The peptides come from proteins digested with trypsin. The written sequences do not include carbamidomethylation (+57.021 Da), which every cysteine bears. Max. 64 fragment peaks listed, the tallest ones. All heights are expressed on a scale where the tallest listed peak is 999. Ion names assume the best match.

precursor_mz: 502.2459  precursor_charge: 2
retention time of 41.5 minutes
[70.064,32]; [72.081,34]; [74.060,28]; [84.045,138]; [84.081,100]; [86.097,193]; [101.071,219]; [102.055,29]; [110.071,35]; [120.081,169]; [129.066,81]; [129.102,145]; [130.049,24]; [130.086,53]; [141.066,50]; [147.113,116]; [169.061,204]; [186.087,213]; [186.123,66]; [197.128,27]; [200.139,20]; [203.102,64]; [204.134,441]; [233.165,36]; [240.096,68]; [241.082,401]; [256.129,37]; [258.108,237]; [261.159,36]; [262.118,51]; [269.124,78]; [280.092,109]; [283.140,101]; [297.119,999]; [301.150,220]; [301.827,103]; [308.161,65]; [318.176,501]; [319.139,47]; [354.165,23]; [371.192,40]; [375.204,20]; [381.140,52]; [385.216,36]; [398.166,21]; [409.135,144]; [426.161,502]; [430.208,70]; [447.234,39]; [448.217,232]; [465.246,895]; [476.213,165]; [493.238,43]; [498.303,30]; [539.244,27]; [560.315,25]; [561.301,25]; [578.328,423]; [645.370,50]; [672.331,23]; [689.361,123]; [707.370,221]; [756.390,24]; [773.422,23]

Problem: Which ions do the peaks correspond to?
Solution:
ion	m/z
y1+	147.11
y2+	204.13
y3+	318.18
y4+	465.25
y5+	578.33
y6+	707.37
b2+	169.06
b3+	297.12
b4+	426.16
b5+	539.24
y1-H2O+	129.10
y1-NH3+	130.09
y2-H2O+	186.12
y3-NH3+	301.15
y4-H2O+	447.23
y4-NH3+	448.22
y5-NH3+	561.30
y6-H2O+	689.36
b3-NH3+	280.09
b4-NH3+	409.14
a1+	84.05
a2+	141.07
a3+	269.12
a4+	398.17
precursor-H2O++	493.24
internal GQ	186.09
internal LF-CO	233.17
internal QE-H2O	240.10
internal QE	258.11
internal LF	261.16
internal FN	262.12
internal FNG	319.14
internal QEL	371.19
internal LFN	375.20
Imm-K-NH3	84.08
Imm-L/I	86.10
Imm-Q	101.07
Imm-E	102.06
Imm-F	120.08

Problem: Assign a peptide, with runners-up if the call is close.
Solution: [-17.0265]-QGQELFNGK, confident

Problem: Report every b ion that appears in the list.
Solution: b2, b3, b4 and b5.

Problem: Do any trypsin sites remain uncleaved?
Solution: No.

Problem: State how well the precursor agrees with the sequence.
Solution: The error is +0.2 ppm, given a calculated m/z of 502.2458.

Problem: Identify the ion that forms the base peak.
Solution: That peak, m/z 297.119, is b3+: the first 3 residues (QGQ), charge 1+.